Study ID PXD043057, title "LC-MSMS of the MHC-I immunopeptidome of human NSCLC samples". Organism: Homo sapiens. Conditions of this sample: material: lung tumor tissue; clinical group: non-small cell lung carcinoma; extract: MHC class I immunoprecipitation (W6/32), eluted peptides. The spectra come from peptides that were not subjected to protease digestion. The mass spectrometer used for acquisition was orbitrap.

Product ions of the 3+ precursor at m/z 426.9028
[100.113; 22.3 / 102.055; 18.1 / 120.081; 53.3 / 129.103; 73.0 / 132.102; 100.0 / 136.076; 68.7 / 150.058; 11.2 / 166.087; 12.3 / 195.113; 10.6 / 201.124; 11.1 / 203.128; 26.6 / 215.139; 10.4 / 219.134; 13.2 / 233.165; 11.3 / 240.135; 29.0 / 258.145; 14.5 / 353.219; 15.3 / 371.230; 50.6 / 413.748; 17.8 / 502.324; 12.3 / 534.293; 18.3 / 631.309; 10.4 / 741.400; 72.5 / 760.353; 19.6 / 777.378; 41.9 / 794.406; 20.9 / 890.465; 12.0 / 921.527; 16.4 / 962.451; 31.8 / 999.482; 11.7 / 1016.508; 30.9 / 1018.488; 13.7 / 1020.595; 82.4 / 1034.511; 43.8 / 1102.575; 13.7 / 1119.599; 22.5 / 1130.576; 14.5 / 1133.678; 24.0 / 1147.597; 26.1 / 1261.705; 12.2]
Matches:
1. KEIYNEKELL, almost certain, 99%
Mods: none
Elemental formula: C58H95N13O19
Cleavages seen: 6 of 9
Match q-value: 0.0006
From protein: Eukaryotic translation initiation factor 3 subunit E (EIF3E, P60228)
Residues: 29-38
Protein's organism: Homo sapiens
Order not shown by the fragments: K1-E2, N5-E6, K7-E8
Assignments:
| m/z | ion |
|---|---|
| 132.102 | y1 |
| 136.076 | Y immonium |
| 371.230 | b3 |
| 1034.511 | b8 |
| 777.378 | b6 |
| 1016.508 | b8-18 |
| 240.135 | b2-18 |
| 1147.597 | b9 |
| 1119.599 | a9 |
| 760.353 | b6-17 |
| 534.293 | b4 |
| 102.055 | E immonium |
| 353.219 | b3-18 |
| 1130.576 | b9-17 |
| 258.145 | b2 |
| 502.324 | y4 |
| 890.465 | y7-18 |
| 631.309 | b5-17 |